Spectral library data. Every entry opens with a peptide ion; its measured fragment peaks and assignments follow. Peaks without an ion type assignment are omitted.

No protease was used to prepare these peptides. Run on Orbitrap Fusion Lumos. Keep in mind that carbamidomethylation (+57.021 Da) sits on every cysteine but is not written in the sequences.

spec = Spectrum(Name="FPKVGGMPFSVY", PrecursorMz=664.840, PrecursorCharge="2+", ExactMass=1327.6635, peak_list=[
    (104.05,24,"imm(M)"),
    (120.08,266,"imm(F)"),
    (136.07,144,"imm(Y)"),
    (159.11,124,"internal SV-CO"),
    (182.08,243,"y1"),
    (187.11,120,"internal SV"),
    (217.13,142,"a2"),
    (226.15,72,"internal PK"),
    (235.11,25,"internal FS"),
    (245.13,114,"b2"),
    (281.15,212,"y2"),
    (314.15,200,"internal PFS-H2O"),
    (332.16,88,"internal PFS"),
    (368.18,25,"y3"),
    (373.22,42,"b3"),
    (431.23,27,"internal PFSV"),
    (472.29,66,"b4"),
    (529.31,22,"b5"),
    (570.30,161,"internal PKVGGM"),
    (586.33,27,"b6"),
    (591.30,29,"y11++"),
    (612.30,108,"y5"),
    (689.38,40,"a7"),
    (717.37,973,"b7"),
    (786.43,146,"a8"),
    (814.42,282,"b8"),
    (933.50,205,"a9"),
    (961.49,424,"b9"),
    (1020.53,144,"a10"),
    (1030.51,999,"b10-H2O"),
    (1048.52,976,"b10"),
    (1084.55,68,"y10"),
    (1119.60,120,"a11"),
    (1129.58,23,"b11-H2O"),
    (1147.59,251,"b11"),
    (1181.59,60,"y11")
])
Estimated probability: 99%

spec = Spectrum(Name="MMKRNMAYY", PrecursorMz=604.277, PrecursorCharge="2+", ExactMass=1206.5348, peak_list=[
    (104.05,107,"imm(M)"),
    (136.07,469,"imm(Y)"),
    (182.08,225,"y1"),
    (235.09,123,"a2"),
    (263.09,47,"b2"),
    (345.14,207,"y2"),
    (396.68,26,"b6++"),
    (423.69,34,"b7-NH3++"),
    (505.22,60,"b8-NH3++"),
    (661.32,32,"b5"),
    (792.37,126,"b6"),
    (817.36,86,"y6"),
    (835.41,468,"a7"),
    (846.38,30,"b7-NH3"),
    (863.40,827,"b7"),
    (928.43,32,"y7-NH3"),
    (945.46,226,"y7"),
    (998.47,999,"a8"),
    (1026.46,619,"b8"),
    (1076.50,184,"y8"),
    (1207.53,606,"parent")
])
Estimated probability: 99%

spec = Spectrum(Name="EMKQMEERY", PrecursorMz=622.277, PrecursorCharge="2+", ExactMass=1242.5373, peak_list=[
    (102.06,20,"a1"),
    (136.07,255,"imm(Y)"),
    (233.09,114,"a2"),
    (261.09,33,"b2"),
    (338.18,70,"y2"),
    (371.17,46,"b3-H2O"),
    (388.20,37,"internal MKQ"),
    (389.18,20,"b3"),
    (467.22,166,"y3"),
    (499.23,89,"b4-H2O"),
    (500.22,31,"b4-NH3"),
    (517.24,57,"b4"),
    (596.27,208,"y4"),
    (727.31,713,"y5"),
    (837.36,74,"y6-H2O"),
    (838.34,178,"y6-NH3"),
    (855.36,927,"y6"),
    (966.44,87,"y7-NH3"),
    (983.46,999,"y7"),
    (1062.47,183,"b8"),
    (1114.50,230,"y8"),
    (1243.55,488,"parent")
])
Estimated probability: 99%

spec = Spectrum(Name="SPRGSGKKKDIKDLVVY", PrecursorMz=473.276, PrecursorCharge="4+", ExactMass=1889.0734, peak_list=[
    (136.07,157,"imm(Y)"),
    (182.08,232,"y1"),
    (201.12,29,"internal DI-CO"),
    (229.12,14,"internal DI"),
    (281.15,31,"y2"),
    (463.78,19,"b9++"),
    (670.36,59,"b7"),
    (798.46,79,"b8"),
    (1041.58,45,"b10"),
    (1154.66,74,"b11"),
    (1282.75,92,"b12"),
    (1379.77,86,"b13-H2O"),
    (1397.78,229,"b13"),
    (1482.87,193,"a14"),
    (1492.86,32,"y13"),
    (1510.86,641,"b14"),
    (1581.94,999,"a15"),
    (1591.92,37,"b15-H2O"),
    (1609.94,985,"b15"),
    (1681.00,285,"a16"),
    (1709.00,88,"b16")
])
Estimated probability: 99%

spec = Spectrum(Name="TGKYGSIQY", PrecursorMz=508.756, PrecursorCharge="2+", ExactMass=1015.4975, peak_list=[
    (101.07,282,"imm(Q)"),
    (131.08,58,"a2"),
    (136.07,521,"imm(Y)"),
    (159.08,87,"b2"),
    (173.13,67,"internal SI-CO"),
    (182.08,844,"y1"),
    (201.12,43,"internal SI"),
    (242.15,74,"internal IQ"),
    (287.17,152,"b3"),
    (290.11,46,"internal YGS-H2O"),
    (292.13,534,"y2-H2O"),
    (293.11,652,"y2-NH3"),
    (308.12,100,"internal YGS"),
    (310.14,154,"y2"),
    (345.18,59,"b7-H2O++"),
    (418.22,75,"b8++"),
    (421.21,72,"y7-NH3++"),
    (432.22,63,"b4-H2O"),
    (436.22,38,"internal KYGS"),
    (450.23,131,"b4"),
    (549.26,39,"y5-H2O"),
    (576.28,336,"b6-H2O"),
    (594.29,849,"b6"),
    (679.38,972,"a7"),
    (689.36,417,"b7-H2O"),
    (707.37,999,"b7"),
    (807.43,59,"a8"),
    (817.42,80,"b8-H2O"),
    (818.40,114,"b8-NH3"),
    (835.43,450,"b8"),
    (841.41,39,"y7-NH3"),
    (858.43,86,"y7"),
    (898.43,161,"y8-NH3"),
    (915.45,97,"y8")
])
Estimated probability: 99%